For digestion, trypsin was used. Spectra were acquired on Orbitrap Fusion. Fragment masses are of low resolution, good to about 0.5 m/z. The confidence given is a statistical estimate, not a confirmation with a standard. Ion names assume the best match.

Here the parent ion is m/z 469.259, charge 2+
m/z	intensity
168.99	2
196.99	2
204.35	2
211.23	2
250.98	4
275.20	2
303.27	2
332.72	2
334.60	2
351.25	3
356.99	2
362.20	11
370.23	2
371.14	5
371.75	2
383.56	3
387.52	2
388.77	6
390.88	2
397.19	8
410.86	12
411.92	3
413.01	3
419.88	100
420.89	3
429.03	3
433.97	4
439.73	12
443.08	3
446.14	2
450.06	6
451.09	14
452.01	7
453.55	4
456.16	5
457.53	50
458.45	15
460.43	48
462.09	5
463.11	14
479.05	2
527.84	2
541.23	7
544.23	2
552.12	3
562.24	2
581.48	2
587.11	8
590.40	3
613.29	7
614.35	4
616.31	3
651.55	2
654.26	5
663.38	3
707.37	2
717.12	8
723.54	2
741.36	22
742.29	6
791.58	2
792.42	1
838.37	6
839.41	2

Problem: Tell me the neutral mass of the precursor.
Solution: It comes to 936.503 Da, via (m/z − 1.00728) × 2.

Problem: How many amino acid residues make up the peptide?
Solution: Residue count: 9.

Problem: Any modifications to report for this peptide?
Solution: None to report.

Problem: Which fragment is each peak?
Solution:
168.99  a2
196.99  b2
275.20  y3
362.20  y7-H2O++
371.14  y7++
397.19  b4
410.86  y8-H2O++
419.88  y8++
460.43  precursor-H2O++
541.23  y5
654.26  y6
663.38  b6
741.36  y7
742.29  y7 isotope
838.37  y8
839.41  y8 isotope

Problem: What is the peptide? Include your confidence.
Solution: VPSLEHAGK
Posterior probability: 99%

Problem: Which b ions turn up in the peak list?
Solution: b2, b4 and b6.

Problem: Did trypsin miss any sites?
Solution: No site was missed.

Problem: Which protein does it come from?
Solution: Uncharacterized protein (KP509_10G009200, A0A8T2TUS9), residues 73 to 81.

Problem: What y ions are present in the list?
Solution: y3, y5, y6, y7 and y8.